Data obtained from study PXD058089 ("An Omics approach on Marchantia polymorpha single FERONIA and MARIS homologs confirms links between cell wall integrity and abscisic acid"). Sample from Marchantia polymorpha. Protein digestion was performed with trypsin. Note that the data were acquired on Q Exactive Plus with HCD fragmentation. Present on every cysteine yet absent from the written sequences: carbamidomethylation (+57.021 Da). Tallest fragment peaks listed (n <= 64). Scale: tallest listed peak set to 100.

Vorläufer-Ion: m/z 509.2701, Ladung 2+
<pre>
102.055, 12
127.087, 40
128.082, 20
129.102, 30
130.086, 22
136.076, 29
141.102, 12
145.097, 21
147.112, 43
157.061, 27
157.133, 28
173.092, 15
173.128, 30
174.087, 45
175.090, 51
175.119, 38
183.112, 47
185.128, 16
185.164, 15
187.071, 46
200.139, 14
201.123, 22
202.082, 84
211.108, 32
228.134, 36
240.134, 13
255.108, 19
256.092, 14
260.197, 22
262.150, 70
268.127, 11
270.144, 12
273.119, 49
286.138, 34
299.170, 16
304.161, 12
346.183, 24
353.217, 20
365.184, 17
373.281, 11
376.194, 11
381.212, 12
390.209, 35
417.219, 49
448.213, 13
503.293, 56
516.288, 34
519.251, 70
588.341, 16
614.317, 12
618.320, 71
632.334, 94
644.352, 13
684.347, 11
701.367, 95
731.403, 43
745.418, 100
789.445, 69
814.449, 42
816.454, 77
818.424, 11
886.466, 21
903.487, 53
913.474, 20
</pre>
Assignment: NSALELSQR
P(correct): 0.99
Other contenders: none close
Modified residues: none | Mass error: +0.6 ppm | Backbone bonds with an ion: 7 of 8 | From protein: MSP domain-containing protein (AXG93_3005s1240, A0A176WLE5) | Protein positions: 191-199 | Neutral mass: 1016.526 Da | Stretches of unproven order: S7-Q8
What each peak is:
| m/z | ion |
|---|---|
| 102.06 | imm. E |
| 174.09 | a2 |
| 175.12 | y1 |
| 202.08 | b2 |
| 255.11 | b3-H2O |
| 256.09 | b3-NH3 |
| 273.12 | b3 |
| 390.21 | y3 |
| 503.29 | y4 |
| 632.33 | y5 |
| 745.42 | y6 |
| 816.45 | y7 |
| 886.47 | y8-NH3 |
| 903.49 | y8 |